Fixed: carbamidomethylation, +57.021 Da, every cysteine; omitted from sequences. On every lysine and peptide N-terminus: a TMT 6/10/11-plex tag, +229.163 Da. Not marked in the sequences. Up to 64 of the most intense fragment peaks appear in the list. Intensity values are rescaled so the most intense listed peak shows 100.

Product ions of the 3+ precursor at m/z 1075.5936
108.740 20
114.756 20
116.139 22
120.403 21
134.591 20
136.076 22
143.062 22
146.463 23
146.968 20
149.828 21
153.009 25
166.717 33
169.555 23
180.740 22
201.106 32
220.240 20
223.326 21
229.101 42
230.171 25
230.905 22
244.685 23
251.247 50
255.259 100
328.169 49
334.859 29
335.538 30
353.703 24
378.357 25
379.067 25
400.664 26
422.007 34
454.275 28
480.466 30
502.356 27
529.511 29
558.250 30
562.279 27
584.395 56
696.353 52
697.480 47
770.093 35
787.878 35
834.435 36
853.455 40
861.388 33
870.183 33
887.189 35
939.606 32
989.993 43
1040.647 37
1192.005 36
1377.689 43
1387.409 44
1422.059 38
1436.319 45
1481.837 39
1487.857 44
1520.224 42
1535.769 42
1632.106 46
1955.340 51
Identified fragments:
mz,ion
136.076,imm(Y)
230.171,intact tag
584.395,b3
697.480,b4
853.455,y5
939.606,b6
1040.647,b7
Best match: LIQILETQPMVVTQGYTNIAYENK
Est. probability: 0.60
Not ruled out: anything else (prob. 0.40)
Measured neutral mass: 3223.759 Da

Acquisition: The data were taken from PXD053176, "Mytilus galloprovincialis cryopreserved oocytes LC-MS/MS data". Organism of origin: Mytilus galloprovincialis. The sample: material: oocytes; multiplexed conditions: seawater control, DMSO 1.5 M, ethylene glycol 1.5 M, each cryoprotectant with flash freezing or monitored slow freezing; fraction: 6. The protease here was trypsin. The instrument was LTQ Orbitrap Elite.